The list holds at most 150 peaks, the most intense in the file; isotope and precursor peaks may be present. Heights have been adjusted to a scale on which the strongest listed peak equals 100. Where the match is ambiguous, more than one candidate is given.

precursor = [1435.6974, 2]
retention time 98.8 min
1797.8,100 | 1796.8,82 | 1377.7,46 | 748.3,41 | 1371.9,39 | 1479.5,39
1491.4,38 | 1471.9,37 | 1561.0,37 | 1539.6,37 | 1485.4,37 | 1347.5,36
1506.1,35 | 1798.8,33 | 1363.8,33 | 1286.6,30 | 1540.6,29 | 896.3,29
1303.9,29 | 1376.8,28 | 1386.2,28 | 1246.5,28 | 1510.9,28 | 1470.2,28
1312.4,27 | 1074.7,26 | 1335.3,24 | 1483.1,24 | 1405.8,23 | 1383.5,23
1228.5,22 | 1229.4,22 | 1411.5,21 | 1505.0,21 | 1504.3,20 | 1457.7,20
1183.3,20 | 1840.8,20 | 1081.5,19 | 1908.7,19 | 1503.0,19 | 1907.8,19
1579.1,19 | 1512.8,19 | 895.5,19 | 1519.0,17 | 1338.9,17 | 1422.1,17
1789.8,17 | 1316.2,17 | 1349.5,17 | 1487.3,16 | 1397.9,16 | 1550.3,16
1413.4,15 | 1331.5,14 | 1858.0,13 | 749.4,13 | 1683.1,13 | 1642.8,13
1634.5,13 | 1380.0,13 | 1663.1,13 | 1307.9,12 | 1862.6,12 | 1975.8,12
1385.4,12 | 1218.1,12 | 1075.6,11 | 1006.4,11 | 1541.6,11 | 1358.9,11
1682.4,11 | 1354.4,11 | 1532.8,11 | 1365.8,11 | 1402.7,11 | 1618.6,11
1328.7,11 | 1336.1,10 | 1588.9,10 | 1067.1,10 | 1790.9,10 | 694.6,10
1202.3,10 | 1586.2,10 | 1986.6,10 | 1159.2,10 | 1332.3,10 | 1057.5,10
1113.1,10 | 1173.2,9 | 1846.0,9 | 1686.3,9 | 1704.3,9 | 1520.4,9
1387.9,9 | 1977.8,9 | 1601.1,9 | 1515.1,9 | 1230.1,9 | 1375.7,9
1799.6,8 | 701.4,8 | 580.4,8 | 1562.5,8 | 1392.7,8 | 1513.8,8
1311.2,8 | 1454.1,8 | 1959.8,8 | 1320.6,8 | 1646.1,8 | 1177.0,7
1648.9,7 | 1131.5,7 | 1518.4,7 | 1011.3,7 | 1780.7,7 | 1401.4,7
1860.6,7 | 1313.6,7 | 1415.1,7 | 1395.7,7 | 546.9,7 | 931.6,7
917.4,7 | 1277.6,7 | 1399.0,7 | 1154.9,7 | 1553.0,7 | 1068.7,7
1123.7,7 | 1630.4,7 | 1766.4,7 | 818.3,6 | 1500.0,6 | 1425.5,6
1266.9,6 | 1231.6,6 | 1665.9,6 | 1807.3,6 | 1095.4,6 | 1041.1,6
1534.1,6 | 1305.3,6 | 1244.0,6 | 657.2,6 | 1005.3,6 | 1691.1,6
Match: IFTENIVEQPC(cam)PDVFWFPIFSER
Confidence in the match: 0.90
Alternative assignments: none in contention
Calculated monoisotopic mass: 2869.3785 Da | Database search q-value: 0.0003 | Protein match: Procollagen-lysine,2-oxoglutarate 5-dioxygenase 2 (Plod2, Q9R0B9) | Location: 552-574 | Species: Mus musculus | Measured neutral mass: 2869.380 Da | Residues whose order the peaks leave open: I1-Q9, P10-C11, P12-V14, P18-R23
What each peak is: 701.4 -> b6-NH3; 748.3 -> y6; 749.4 -> y6 isotope; 895.5 -> y7; 1057.5 -> b9-NH3; 1074.7 -> b9; 1075.6 -> b9 isotope; 1081.5 -> y8; 1228.5 -> y9; 1229.4 -> y9 isotope; 1331.5 -> b11; 1332.3 -> b11 isotope; 1411.5 -> b12-NH3; 1539.6 -> y12; 1540.6 -> y12 isotope; 1642.8 -> b14; 1789.8 -> b15; 1790.9 -> b15 isotope; 1796.8 -> y14; 1797.8 -> y14 isotope; 1975.8 -> b16

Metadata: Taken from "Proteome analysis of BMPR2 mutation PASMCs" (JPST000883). The sample derives from Mus musculus. The enzyme used for digestion was trypsin. The measurements were made on Orbitrap Fusion ETD. MS2 resolution: low (0.5 m/z tolerance).